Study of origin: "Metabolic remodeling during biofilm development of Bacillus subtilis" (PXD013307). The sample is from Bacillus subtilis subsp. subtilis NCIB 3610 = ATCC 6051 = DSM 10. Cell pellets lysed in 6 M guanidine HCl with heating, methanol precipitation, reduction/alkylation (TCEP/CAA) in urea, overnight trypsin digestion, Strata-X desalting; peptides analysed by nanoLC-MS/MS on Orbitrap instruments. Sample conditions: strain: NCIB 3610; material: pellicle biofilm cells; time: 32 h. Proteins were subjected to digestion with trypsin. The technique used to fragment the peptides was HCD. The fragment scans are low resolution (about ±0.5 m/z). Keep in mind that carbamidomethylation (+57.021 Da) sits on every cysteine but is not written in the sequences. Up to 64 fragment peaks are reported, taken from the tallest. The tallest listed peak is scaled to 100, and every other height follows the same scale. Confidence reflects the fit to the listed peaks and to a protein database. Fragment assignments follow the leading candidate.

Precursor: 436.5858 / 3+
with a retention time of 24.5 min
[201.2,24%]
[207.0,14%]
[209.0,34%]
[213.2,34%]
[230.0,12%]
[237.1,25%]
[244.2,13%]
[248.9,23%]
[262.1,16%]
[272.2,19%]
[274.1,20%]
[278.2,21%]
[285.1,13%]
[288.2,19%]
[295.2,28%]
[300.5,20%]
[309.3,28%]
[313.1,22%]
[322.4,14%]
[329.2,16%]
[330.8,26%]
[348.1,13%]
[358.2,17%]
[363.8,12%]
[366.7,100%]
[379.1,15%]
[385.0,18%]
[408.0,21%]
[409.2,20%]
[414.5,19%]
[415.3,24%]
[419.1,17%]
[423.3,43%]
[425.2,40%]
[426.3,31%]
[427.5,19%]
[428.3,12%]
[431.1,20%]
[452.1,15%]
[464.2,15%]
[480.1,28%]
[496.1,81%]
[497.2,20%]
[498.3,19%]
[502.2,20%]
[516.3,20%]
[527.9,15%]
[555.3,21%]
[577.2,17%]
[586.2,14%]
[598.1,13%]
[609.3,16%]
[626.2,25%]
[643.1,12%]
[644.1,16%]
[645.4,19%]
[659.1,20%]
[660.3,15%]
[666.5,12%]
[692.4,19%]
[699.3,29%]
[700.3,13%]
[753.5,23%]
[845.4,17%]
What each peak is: 213.2 y3++; 278.2 b4++; 288.2 y2; 313.1 b2; 425.2 y3; 496.1 y4; 497.2 y4 isotope; 555.3 b4 or y10++; 609.3 y5; 666.5 y6; 699.3 b6; 700.3 b6 isotope; 753.5 y7
Best match: K[Butyryl]NIESGIAHIR - 90%
Modified residues: butyrylation on K1
Elemental formula: C57H98N18O17
Explained intensity: 25%
Organism: Bacillus subtilis
Stretches of unproven order: K1-N2, I3-E4, I10-R11